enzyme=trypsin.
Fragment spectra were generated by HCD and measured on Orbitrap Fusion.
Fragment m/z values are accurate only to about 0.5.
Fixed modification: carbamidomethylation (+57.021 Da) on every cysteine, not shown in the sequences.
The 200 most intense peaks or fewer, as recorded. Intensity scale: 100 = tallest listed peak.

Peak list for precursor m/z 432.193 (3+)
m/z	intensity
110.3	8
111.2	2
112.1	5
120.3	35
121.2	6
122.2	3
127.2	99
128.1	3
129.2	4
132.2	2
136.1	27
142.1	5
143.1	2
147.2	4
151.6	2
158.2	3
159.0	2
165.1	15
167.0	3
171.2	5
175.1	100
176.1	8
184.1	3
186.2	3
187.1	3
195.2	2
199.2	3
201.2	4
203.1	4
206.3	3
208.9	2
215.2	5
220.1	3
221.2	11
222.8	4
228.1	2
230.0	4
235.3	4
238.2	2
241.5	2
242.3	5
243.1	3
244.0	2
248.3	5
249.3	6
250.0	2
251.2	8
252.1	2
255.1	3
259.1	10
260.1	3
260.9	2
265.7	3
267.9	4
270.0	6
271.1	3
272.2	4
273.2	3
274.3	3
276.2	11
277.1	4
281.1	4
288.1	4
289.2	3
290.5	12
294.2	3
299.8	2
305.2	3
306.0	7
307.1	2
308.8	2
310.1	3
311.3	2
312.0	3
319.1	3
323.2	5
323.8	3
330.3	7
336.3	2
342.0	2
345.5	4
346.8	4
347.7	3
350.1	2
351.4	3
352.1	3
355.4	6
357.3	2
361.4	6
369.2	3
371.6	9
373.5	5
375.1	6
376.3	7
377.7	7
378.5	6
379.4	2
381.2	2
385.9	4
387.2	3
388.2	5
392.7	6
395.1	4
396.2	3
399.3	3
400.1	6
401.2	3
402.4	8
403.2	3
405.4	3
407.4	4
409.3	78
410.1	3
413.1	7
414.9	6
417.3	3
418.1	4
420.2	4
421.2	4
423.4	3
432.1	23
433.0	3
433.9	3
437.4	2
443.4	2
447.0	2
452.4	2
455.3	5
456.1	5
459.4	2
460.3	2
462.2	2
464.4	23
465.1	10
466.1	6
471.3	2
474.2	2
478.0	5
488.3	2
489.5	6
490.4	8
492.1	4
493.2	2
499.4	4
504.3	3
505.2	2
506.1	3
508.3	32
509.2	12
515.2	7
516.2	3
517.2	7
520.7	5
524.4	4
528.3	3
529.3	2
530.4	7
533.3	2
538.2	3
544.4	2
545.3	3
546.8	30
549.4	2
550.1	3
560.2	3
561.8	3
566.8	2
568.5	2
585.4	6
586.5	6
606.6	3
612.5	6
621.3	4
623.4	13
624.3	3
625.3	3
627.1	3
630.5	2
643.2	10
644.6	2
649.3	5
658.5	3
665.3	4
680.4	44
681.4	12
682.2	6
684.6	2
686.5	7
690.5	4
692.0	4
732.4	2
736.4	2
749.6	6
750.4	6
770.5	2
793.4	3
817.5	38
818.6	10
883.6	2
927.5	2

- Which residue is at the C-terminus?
  Arginine, R.

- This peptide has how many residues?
  Its length is 11 residues.

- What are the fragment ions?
  175.1 = y1 +R, 508.3 = y4 +FAD, 623.4 = y5 +D, 680.4 = y6 +G, 817.5 = y7 +H, 409.3 = y7^2, 546.8 = y9^2 +FQ, 490.4 = y4-18, 464.4 = y8-18^2, 110.3 = H immonium, 120.3 = F immonium, 509.2 = y4 isotope, 624.3 = y5 isotope, 681.4 = y6 isotope, 818.6 = y7 isotope

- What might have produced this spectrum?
  AMFQHGDFADR [99%]

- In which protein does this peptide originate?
  Threonine synthase (BK022_13840, A0A1S1P8E9), residues 203 to 213; it is shared, with other genes numbering 2.

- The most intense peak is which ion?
  The signal at m/z 175.1 corresponds to y1, namely the last residue (R), charge 1+.

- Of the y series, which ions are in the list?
  y1, y4, y5, y6, y7 and y9.

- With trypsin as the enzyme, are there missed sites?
  No, none.